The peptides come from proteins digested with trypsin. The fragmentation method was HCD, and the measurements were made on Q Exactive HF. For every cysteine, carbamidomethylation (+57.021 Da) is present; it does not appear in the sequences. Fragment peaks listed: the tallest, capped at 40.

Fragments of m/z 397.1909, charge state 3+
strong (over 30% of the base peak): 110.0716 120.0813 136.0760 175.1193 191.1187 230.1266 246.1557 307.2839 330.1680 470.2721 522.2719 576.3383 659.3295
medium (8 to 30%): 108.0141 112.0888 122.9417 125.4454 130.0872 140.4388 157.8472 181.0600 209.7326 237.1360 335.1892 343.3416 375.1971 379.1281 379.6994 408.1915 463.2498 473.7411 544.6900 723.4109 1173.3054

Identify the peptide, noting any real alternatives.
ENSTVHFEAR
Certainty: secure
Next best: none close

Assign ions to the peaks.
522.2719: y4
110.0716: Imm-H
330.1680: y5 2+
246.1557: y2
120.0813: Imm-F
659.3295: y5
175.1193: y1
379.6994: y6 2+
237.1360: int. VH
375.1971: y3
408.1915: b7 2+
473.7411: y8 2+
112.0888: Imm-R-NH3

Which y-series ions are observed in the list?
y1, y2, y3, y4, y5, y6 and y8.